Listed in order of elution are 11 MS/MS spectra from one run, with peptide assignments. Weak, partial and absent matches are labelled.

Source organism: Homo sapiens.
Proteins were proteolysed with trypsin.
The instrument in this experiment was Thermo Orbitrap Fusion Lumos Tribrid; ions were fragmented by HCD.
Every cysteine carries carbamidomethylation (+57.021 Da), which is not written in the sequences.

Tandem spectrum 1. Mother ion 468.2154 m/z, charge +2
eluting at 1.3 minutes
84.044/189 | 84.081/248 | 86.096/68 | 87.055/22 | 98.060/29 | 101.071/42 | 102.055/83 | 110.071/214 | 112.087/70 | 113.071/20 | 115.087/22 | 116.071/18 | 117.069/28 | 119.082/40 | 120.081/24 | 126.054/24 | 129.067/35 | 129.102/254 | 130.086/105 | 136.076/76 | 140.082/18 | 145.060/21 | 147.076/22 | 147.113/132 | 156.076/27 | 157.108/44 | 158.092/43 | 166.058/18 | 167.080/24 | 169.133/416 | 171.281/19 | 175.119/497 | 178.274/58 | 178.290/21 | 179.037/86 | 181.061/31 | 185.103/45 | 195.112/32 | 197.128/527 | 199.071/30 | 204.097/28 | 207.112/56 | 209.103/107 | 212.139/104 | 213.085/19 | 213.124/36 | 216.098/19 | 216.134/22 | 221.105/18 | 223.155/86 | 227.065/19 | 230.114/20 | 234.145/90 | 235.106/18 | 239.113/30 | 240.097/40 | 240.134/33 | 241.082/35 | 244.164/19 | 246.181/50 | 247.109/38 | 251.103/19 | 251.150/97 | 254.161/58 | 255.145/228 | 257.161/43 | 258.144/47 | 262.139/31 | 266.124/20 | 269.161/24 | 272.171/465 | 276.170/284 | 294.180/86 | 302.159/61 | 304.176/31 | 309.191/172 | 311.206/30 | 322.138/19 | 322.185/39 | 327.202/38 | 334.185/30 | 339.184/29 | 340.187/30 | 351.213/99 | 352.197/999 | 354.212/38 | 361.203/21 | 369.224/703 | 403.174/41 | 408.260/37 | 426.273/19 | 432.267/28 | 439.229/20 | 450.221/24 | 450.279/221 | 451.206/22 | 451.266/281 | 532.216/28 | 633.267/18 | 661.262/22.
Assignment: unknown

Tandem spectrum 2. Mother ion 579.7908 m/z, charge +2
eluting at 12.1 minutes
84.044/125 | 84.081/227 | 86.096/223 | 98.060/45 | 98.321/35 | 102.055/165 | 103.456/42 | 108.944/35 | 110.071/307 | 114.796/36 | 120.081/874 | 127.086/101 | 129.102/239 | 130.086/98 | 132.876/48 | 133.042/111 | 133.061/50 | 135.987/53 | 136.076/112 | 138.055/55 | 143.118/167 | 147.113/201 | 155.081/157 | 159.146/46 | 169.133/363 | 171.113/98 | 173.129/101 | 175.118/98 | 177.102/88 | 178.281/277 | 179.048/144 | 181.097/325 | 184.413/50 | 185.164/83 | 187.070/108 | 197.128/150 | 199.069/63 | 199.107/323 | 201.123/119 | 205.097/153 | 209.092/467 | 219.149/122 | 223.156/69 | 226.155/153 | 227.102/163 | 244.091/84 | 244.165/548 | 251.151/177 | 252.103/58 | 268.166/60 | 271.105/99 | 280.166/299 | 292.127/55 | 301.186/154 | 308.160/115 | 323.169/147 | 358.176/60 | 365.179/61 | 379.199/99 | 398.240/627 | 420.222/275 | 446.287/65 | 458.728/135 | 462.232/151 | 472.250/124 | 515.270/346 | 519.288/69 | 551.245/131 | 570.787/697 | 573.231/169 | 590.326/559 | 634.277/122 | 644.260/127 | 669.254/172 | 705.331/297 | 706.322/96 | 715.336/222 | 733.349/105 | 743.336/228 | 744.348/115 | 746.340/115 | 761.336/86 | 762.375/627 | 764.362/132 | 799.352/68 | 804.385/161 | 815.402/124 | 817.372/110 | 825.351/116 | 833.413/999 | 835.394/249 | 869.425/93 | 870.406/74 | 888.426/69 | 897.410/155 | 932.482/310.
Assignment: no confident match

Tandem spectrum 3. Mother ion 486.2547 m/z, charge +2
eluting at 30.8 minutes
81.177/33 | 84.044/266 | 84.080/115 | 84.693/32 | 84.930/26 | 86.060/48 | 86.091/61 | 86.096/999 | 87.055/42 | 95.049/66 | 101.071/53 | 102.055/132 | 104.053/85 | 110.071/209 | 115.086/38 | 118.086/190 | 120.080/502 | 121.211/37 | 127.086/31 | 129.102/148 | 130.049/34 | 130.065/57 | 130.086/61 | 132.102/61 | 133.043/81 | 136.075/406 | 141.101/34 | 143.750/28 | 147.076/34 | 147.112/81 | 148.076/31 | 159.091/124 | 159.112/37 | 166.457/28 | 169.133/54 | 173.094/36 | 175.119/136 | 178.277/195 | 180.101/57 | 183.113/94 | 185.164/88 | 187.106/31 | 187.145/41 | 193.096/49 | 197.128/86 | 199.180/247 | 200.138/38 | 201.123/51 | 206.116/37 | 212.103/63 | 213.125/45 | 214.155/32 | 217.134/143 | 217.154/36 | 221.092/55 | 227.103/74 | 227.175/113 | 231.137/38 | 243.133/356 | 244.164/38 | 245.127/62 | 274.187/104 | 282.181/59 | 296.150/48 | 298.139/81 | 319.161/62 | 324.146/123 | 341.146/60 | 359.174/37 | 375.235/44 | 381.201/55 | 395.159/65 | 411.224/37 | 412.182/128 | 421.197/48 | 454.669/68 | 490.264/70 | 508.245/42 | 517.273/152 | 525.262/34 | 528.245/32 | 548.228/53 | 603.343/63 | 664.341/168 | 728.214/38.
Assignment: NPEAITEVV
Confidence in the match: moderate
Assignments: 84.044 -> E-H2O immonium, 86.096 -> L/I immonium, 87.055 -> a1, 102.055 -> E immonium, 118.086 -> y1, 212.103 -> b2, 217.154 -> y2, 298.139 -> internal-PEA, 341.146 -> b3, 395.159 -> b4-NH3, 411.224 -> internal-PEAI, 412.182 -> b4, 508.245 -> b5-NH3, 525.262 -> b5

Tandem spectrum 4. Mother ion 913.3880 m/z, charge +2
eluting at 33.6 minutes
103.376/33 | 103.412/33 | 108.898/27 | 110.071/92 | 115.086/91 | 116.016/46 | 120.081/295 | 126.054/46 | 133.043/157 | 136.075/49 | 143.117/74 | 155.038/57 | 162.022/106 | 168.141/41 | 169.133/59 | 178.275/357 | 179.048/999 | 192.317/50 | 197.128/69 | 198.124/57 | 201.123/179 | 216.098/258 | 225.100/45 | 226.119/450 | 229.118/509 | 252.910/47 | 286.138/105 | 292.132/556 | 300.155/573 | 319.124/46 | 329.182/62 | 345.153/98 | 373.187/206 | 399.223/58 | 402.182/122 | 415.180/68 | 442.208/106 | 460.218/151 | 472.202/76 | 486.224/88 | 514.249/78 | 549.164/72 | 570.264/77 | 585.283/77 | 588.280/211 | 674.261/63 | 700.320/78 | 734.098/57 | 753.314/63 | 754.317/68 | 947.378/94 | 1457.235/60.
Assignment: VEAVDADCSPQFSQIC
Confidence in the match: very high
Monoisotopic mass: 1824.7659 Da; Organism: Homo sapiens
Assignments: 120.081 -> F immonium, 133.043 -> C(cam) immonium, 179.048 -> y1, 198.124 -> internal-PQ-CO, 201.123 -> a2, 216.098 -> internal-SQ, 226.119 -> internal-PQ, 229.118 -> b2, 286.138 -> internal-AVD, 292.132 -> y2, 300.155 -> b3, 329.182 -> internal-SQI, 373.187 -> internal-PQF, 399.223 -> b4, 402.182 -> y3-H2O, 415.180 -> internal-EAVD, 460.218 -> internal-SPQF, 514.249 -> b5, 585.283 -> b6, 588.280 -> internal-PQFSQ, 700.320 -> b7, 947.378 -> b9

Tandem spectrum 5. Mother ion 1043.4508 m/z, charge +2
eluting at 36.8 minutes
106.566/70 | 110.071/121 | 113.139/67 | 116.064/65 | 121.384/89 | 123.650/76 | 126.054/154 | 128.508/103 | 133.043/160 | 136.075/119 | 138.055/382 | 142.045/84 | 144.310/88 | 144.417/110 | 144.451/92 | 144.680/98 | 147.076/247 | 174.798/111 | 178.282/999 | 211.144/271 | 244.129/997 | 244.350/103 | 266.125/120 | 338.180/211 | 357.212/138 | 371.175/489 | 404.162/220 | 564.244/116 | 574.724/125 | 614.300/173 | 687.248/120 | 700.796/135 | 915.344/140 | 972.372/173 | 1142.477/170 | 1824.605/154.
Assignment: HQCTCIDGAVGCIPLCPQ
Confidence in the match: high
Monoisotopic mass: 2084.8900 Da; Organism: Homo sapiens
Assignments: 110.071 -> H immonium, 133.043 -> C(cam) immonium, 147.076 -> y1, 244.129 -> y2, 266.125 -> b2, 371.175 -> internal-CIP, 404.162 -> y3, 614.300 -> y5, 915.344 -> b7, 972.372 -> b8, 1142.477 -> b10

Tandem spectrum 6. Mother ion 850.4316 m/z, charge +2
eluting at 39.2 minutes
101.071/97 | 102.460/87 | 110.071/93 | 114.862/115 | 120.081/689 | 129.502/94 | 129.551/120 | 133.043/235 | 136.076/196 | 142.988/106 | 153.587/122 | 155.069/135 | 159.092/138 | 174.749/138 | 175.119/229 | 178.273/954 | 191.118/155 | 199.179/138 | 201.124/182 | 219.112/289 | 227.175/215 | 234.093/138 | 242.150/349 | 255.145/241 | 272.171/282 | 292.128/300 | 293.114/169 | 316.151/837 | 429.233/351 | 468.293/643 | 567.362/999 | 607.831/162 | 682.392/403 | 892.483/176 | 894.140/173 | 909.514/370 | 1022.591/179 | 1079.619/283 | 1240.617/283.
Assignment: AFAGNCGLQVDVPVPR
Confidence in the match: very high
Monoisotopic mass: 1698.8512 Da; Organism: Homo sapiens
Assignments: 101.071 -> Q immonium, 120.081 -> F immonium, 133.043 -> C(cam) immonium, 175.119 -> y1, 191.118 -> a2, 219.112 -> b2, 242.150 -> internal-LQ, 255.145 -> y2-NH3, 272.171 -> y2, 468.293 -> y4, 567.362 -> y5, 682.392 -> y6, 892.483 -> y8-NH3, 909.514 -> y8, 1022.591 -> y9, 1079.619 -> y10

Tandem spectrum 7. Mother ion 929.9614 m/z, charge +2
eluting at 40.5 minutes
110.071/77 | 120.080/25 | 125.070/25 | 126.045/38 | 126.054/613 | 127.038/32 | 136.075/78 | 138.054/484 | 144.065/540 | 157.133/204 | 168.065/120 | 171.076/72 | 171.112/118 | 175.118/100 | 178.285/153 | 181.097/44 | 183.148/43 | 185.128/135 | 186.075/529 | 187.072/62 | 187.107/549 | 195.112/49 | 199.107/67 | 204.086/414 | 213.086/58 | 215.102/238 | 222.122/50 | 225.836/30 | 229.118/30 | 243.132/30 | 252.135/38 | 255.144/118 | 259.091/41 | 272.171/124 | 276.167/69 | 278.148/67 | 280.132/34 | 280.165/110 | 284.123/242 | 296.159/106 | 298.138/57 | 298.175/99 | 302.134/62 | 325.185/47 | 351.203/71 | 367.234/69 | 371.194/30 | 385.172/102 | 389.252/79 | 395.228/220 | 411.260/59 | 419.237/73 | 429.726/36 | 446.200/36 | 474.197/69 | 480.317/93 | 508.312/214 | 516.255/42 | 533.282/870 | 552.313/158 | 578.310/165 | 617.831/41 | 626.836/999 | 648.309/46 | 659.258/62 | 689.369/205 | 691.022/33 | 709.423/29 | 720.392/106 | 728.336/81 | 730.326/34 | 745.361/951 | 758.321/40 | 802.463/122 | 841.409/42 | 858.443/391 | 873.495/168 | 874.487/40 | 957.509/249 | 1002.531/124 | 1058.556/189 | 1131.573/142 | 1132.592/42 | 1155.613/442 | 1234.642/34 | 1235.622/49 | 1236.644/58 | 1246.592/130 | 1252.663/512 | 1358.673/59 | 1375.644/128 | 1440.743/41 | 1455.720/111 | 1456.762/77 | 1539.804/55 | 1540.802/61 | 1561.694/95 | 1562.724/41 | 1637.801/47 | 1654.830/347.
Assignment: ALLGEEDEEALHYLTR
Confidence in the match: high
Monoisotopic mass: 1857.9109 Da; Organism: Homo sapiens
Assignments: 110.071 -> H immonium, 136.075 -> Y immonium, 157.133 -> a2, 175.118 -> y1, 185.128 -> b2, 276.167 -> y2, 389.252 -> y3, 552.313 -> y4, 689.369 -> y5, 728.336 -> b7, 802.463 -> y6, 873.495 -> y7, 1002.531 -> y8, 1131.573 -> y9, 1246.592 -> y10, 1375.644 -> y11, 1561.694 -> y13

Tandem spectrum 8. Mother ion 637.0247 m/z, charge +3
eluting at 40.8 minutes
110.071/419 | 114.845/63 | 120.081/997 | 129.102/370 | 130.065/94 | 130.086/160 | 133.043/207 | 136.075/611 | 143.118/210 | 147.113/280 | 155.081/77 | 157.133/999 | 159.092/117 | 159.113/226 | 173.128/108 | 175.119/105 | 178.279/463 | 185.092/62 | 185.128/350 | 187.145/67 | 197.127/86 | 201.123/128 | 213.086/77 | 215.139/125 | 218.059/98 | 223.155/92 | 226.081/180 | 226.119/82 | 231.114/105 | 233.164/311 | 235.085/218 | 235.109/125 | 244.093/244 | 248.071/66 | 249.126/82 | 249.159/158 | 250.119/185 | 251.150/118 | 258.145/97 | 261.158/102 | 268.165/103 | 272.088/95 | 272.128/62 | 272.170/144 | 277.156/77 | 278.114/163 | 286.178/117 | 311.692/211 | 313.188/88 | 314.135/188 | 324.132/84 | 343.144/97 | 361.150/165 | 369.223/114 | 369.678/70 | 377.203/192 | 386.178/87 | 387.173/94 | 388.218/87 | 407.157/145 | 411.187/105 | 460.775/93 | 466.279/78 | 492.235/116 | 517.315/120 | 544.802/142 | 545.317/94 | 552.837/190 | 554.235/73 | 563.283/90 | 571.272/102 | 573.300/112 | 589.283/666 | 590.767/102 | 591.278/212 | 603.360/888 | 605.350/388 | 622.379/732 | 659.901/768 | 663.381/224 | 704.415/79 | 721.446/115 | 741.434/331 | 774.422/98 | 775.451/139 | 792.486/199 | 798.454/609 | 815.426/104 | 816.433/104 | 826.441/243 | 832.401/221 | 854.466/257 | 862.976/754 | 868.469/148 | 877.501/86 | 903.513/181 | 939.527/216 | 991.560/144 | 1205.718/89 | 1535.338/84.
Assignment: ALENYITALQAVPPRPR
Confidence in the match: very high
Monoisotopic mass: 1908.0581 Da; Organism: Homo sapiens
Assignments: 136.075 -> Y immonium, 157.133 -> a2, 175.119 -> y1, 185.128 -> b2, 187.145 -> internal-IT-CO, 197.127 -> internal-VP, 215.139 -> internal-IT, 226.081 -> internal-EN-H2O, 244.093 -> internal-EN, 249.159 -> internal-YI-CO, 250.119 -> internal-NY-CO, 268.165 -> internal-AVP, 272.170 -> y2, 277.156 -> internal-YI, 278.114 -> internal-NY, 286.178 -> a3, 311.692 -> y5++, 313.188 -> internal-ALQ, 407.157 -> internal-ENY, 411.187 -> b4-NH3, 460.775 -> y8++, 517.315 -> y9++, 552.837 -> y10++, 563.283 -> a5, 591.278 -> b5, 603.360 -> y11++, 605.350 -> y5-NH3, 622.379 -> y5, 659.901 -> y12++, 704.415 -> y6-NH3, 721.446 -> y6, 741.434 -> y13++, 775.451 -> y7-NH3, 792.486 -> y7, 798.454 -> y14++, 854.466 -> y15-NH3++, 862.976 -> y15++, 903.513 -> y8-NH3, 1205.718 -> y11

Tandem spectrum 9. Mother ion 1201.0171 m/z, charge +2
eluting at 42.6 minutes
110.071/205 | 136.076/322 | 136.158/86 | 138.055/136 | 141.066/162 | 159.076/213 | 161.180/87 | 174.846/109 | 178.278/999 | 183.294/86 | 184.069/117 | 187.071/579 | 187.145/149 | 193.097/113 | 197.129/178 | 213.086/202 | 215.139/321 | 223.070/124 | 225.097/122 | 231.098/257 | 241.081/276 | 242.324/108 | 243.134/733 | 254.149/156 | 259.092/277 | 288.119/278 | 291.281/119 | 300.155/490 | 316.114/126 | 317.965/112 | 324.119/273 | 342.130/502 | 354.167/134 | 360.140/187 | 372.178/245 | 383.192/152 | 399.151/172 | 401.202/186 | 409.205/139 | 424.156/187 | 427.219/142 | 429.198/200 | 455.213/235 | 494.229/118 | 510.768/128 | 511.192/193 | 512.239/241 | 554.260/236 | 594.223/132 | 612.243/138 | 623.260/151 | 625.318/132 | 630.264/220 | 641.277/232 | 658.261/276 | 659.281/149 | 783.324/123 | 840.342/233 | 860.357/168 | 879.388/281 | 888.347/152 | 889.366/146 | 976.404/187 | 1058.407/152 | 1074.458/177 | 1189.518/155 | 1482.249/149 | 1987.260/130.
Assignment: GEIEETITESFGNDHSTLDGYS
Confidence in the match: low
Assignments: 110.071 -> H immonium, 136.076 -> Y immonium, 159.076 -> a2, 187.071 -> b2, 300.155 -> b3, 401.202 -> a4, 429.198 -> b4, 641.277 -> b6-H2O, 659.281 -> b6, 879.388 -> y8, 976.404 -> y9-H2O

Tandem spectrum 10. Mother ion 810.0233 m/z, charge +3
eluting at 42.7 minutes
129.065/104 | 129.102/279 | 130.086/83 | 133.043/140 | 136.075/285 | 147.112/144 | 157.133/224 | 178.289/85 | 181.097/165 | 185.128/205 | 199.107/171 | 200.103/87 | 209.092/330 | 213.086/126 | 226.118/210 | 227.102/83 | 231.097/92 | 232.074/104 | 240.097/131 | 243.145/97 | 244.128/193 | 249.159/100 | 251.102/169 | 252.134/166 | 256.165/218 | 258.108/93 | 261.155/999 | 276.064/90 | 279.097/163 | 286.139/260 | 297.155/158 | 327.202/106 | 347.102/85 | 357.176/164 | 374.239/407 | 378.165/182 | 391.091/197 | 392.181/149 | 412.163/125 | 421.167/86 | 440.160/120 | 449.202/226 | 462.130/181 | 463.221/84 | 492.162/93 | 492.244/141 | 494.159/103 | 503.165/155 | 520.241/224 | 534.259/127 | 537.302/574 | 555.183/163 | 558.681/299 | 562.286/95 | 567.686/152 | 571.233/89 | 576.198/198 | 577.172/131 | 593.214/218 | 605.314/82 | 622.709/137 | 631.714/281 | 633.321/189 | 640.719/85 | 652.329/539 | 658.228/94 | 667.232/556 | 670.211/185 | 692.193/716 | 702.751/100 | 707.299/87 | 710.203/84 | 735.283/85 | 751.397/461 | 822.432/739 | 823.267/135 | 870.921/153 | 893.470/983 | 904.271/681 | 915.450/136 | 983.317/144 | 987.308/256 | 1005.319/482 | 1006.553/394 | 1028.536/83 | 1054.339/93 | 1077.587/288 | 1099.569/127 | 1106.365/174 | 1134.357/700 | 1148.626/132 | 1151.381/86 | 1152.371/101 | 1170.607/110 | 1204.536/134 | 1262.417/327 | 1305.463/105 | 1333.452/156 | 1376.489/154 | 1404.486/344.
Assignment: EPACDDPDTEQAALAAVDYINK plus a sodium ion in place of a proton (+21.982 Da), site not determined
Confidence in the match: high
Organism: Bos taurus
Assignments: 129.102 -> y1-H2O, 130.086 -> y1-NH3, 133.043 -> C(cam) immonium, 136.075 -> Y immonium, 147.112 -> y1, 157.133 -> internal-AL-CO, 185.128 -> internal-AL, 199.107 -> a2, 200.103 -> internal-QA, 209.092 -> b2-H2O, 213.086 -> internal-DP, 227.102 -> b2, 231.097 -> internal-TE, 232.074 -> internal-AC, 240.097 -> internal-EQ-H2O, 243.145 -> y2-H2O, 244.128 -> y2-NH3, 251.102 -> internal-DY-CO, 256.165 -> internal-AAL, 258.108 -> internal-EQ, 261.155 -> y2, 276.064 -> internal-CD, 279.097 -> internal-DY, 286.139 -> internal-AVD, 327.202 -> internal-AALA, 347.102 -> internal-ACD, 357.176 -> internal-AAVD, 374.239 -> y3, 378.165 -> internal-VDY, 391.091 -> internal-CDD, 392.181 -> internal-DYI, 440.160 -> b4-H2O, 449.202 -> internal-AVDY, 462.130 -> internal-ACDD, 537.302 -> y4, 555.183 -> b5-H2O, 593.214 -> internal-PD(+21.98)TEQ, 652.329 -> y5, 670.211 -> b6-H2O, 751.397 -> y6, 822.432 -> y7, 870.921 -> y16++, 893.470 -> y8, 904.271 -> b8-H2O, 1005.319 -> b9-H2O, 1006.553 -> y9, 1077.587 -> y10, 1134.357 -> b10-H2O, 1148.626 -> y11, 1152.371 -> b10, 1262.417 -> b11-H2O, 1333.452 -> b12-H2O, 1404.486 -> b13-H2O

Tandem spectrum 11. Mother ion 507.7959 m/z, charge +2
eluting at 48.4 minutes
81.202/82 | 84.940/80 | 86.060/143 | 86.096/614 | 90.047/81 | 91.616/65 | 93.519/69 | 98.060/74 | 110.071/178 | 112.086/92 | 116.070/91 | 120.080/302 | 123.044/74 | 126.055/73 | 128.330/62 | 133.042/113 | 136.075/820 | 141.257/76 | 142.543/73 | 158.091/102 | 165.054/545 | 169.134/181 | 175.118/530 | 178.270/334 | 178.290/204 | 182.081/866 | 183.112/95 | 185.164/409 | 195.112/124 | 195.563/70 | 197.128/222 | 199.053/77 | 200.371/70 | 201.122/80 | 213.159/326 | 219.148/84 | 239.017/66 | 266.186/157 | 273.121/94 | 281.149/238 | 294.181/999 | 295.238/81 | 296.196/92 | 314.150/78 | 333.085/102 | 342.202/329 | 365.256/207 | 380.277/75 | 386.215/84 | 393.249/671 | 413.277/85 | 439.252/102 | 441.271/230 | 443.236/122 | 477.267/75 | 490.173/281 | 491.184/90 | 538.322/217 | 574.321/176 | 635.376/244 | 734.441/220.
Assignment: VLEVPPVVY
Confidence in the match: very high
Monoisotopic mass: 1013.5797 Da; Organism: Homo sapiens
Assignments: 86.096 -> L/I immonium, 136.075 -> Y immonium, 182.081 -> y1, 185.164 -> a2, 213.159 -> b2, 281.149 -> y2, 294.181 -> internal-VPP, 296.196 -> internal-PVV, 342.202 -> b3, 393.249 -> internal-VPPV, 413.277 -> a4, 439.252 -> internal-LEVP, 441.271 -> b4, 477.267 -> y4, 538.322 -> b5, 574.321 -> y5, 635.376 -> b6, 734.441 -> b7